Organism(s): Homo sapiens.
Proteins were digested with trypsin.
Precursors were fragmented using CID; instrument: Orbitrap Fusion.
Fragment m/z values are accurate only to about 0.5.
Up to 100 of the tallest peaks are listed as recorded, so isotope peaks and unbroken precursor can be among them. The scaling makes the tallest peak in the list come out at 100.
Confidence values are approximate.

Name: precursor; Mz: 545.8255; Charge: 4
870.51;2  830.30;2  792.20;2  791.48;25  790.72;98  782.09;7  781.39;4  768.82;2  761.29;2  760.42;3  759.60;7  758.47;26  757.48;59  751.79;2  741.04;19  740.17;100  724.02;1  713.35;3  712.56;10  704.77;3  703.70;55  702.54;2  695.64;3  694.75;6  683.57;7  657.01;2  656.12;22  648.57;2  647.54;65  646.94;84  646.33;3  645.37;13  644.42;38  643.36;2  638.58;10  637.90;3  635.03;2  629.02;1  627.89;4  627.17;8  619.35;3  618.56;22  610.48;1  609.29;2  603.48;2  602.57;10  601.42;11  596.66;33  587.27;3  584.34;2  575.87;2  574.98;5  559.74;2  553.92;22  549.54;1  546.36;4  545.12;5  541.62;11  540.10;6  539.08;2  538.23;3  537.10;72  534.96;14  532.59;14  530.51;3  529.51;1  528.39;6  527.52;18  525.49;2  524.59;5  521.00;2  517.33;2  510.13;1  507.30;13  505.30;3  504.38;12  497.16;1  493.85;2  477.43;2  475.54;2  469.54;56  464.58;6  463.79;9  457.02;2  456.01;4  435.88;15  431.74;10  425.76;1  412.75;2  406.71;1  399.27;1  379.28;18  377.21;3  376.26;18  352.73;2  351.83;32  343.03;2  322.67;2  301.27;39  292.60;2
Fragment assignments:
* 301.27 = y3^2
* 351.83 = y4^2
* 376.26 = y1
* 377.21 = y1 13C
* 504.38 = y2
* 505.30 = y2 13C
* 541.62 = precursor-H2O^4
* 601.42 = y3
* 644.42 = b3
* 645.37 = b3 13C
* 656.12 = y10^2
* 702.54 = y4
* 712.56 = y11^2
* 740.17 = b11^2
* 757.48 = b4
* 758.47 = b4 13C
* 790.72 = b12^2
* 870.51 = b5
Ranked matches:
1) [TMT6plex]-WEVLIGSTHILTPQK[TMT6plex]: 0.99
Modified residues: a TMT 6/10/11-plex tag on the N-terminus and a TMT 6/10/11-plex tag on K15 | Precursor mass error: -1.9 ppm | Intensity explained: 40% | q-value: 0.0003 | Taxon: Homo sapiens | Stretches of unproven order: W1-V3, G6-L11